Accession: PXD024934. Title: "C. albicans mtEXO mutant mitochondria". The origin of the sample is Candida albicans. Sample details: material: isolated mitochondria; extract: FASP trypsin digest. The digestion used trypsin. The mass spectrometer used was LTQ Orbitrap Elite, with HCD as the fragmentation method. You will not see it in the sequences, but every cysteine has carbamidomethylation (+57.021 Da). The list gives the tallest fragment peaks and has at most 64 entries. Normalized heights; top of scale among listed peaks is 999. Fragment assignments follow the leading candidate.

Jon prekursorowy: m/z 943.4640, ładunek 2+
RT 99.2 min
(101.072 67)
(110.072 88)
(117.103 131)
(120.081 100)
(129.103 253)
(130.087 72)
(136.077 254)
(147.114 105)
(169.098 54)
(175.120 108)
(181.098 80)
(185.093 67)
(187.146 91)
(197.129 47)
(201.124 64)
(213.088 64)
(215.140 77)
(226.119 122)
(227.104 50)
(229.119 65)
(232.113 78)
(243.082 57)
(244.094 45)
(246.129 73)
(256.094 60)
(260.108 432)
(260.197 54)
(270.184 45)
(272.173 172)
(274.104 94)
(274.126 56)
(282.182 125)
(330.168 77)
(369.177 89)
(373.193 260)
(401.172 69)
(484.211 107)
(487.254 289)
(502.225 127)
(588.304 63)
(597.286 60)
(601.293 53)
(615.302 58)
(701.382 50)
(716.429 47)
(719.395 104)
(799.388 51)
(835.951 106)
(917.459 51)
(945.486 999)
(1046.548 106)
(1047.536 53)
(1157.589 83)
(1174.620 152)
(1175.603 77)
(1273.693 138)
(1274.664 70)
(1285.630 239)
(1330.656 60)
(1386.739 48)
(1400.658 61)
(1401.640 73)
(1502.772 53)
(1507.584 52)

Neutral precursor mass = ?
Mass (neutral) 1884.913 Da, computed as (m/z − 1.00728) × 2.

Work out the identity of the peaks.
147.114 is y1, 487.254 is y4, 588.304 is y5, 701.382 is y6, 917.459 is y8, 1285.630 is y12, 1400.658 is y13, 260.108 is b2, 373.193 is b3, 601.293 is b5, 129.103 is y1-H2O, 130.087 is y1-NH3, 799.388 is y7-NH3, 232.113 is a2, 330.168 is int TDL, 369.177 is int PAAE, 101.072 is imm. Q

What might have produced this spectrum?
* VCLLDPAAETDLTPQDK: good, 90%

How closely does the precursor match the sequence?
Referenced to the computed m/z of 943.4642, the error is -0.2 ppm.

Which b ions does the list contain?
b2, b3 and b5.

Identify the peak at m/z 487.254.
m/z: 487.254 | Ion: y4 | Description: the last 4 residues (PQDK), charge 1+